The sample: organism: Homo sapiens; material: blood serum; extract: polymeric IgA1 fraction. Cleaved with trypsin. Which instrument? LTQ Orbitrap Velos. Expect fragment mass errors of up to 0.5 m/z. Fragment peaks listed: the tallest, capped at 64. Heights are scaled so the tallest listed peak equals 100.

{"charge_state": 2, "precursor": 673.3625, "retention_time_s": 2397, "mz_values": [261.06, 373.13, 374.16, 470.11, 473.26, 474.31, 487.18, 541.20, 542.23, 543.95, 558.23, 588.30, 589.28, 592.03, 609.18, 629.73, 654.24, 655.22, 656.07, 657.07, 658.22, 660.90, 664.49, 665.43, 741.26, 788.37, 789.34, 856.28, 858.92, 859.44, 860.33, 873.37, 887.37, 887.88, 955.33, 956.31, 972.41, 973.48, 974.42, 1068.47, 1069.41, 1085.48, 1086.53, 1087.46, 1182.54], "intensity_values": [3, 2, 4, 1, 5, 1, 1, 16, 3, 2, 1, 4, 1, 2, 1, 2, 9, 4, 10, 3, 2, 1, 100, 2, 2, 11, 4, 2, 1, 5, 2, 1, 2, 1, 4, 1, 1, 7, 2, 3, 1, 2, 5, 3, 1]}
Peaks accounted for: p-H2O²⁺ = 664.49, b5-NH3 = 541.20, y7 = 788.37, b6-NH3 = 654.24, y9 = 973.48, y10 = 1086.53, y4 = 473.26, y8 = 859.44, b6-NH3+i = 655.22, y5 = 588.30, y3 = 374.16, y7+i = 789.34, y10+i = 1087.46, b5-NH3+i = 542.23, y2 = 261.06, y9+i = 974.42, b7-NH3 = 741.26, y8+i = 860.33, y10²⁺ = 543.95, b10 = 1085.48, b5 = 558.23, b9 = 972.41, y5+i = 589.28, b4-NH3 = 470.11, y4+i = 474.31, b8 = 873.37
Best match: QMLNALSDVLNK (prob. 99%)
Modifications: none
Chemical formula: C57H100N16O19S
Error: +2.5 ppm
Explained intensity: 83%
Cleavages seen: 8 of 11